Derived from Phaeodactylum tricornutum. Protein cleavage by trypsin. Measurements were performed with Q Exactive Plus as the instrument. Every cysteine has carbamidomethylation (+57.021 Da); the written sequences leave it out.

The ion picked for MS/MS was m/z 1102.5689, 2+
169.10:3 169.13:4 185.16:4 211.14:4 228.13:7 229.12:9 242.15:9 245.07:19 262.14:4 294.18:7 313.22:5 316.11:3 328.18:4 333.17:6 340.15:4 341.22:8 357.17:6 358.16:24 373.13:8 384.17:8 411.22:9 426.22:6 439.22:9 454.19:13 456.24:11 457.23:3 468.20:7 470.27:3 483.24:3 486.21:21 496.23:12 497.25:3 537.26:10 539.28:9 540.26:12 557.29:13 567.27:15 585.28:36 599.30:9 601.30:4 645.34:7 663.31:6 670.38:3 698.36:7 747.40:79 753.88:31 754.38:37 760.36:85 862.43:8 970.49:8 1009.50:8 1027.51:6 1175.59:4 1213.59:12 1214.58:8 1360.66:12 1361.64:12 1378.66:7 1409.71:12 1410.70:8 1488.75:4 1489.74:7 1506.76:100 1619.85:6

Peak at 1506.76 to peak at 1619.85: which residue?
The distance between the peaks is 113.09, which fits the residue mass of leucine or isoleucine (L/I), 113.08.

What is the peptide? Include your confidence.
EDLVGAIPPVGFFDPLGFADK, probability 99%

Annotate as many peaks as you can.
262.14 = y2; 333.17 = y3; 537.26 = y5; 747.40 = y7; 862.43 = y8; 1009.50 = y9; 1213.59 = y11; 1409.71 = y13; 1506.76 = y14; 753.88 = y14++; 1619.85 = y15; 245.07 = b2; 358.16 = b3; 457.23 = b4; 585.28 = b6; 698.36 = b7; 1488.75 = y14-H2O; 1489.74 = y14-NH3; 340.15 = b3-H2O; 439.22 = b4-H2O; 496.23 = b5-H2O; 567.27 = b6-H2O; 557.29 = a6; 670.38 = a7; 211.14 = internal IP; 228.13 = internal VGA; 229.12 = internal DL; 242.15 = internal GAI; 294.18 = internal PPV; 328.18 = internal DLV; 341.22 = internal LVGA; 601.30 = internal PLGFAD; 645.34 = internal PPVGFF; 663.31 = internal PVGFFD; 754.38 = y14++ isotope